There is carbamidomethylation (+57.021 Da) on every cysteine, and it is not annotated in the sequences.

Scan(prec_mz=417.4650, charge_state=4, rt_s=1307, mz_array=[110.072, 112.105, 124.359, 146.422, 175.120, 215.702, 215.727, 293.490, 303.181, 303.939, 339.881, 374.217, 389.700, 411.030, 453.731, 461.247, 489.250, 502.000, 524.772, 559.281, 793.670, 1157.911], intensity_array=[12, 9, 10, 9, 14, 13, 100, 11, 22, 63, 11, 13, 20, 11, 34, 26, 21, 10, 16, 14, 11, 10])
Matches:
1. ARELGHNQAASASAQR | firm
Modified residues: none
Theoretical neutral mass: 1665.8295 Da
Precursor mass error: +0.8 ppm
Matched intensity: 42%
Backbone bonds with an ion: 8 of 15
Protein: Nuclear mitotic apparatus protein 1 (Numa1, E9Q7G0)
Residues: 1171-1186
Neutral mass: 1665.831 Da
Order not shown by the fragments: A1-N7, S11-A12
Annotation: 175.120 -> y1, 303.181 -> y2, 374.217 -> y3, 461.247 -> y4, 389.700 -> b7(2+), 453.731 -> b8(2+), 489.250 -> b9(2+), 524.772 -> b10(2+), 559.281 -> b11-H2O(2+), 110.072 -> Imm-H

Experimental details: The material is from Mus musculus. Sample conditions: genotype: wild type; health: healthy. enzyme=trypsin. Setup: Q Exactive HF-X, HCD.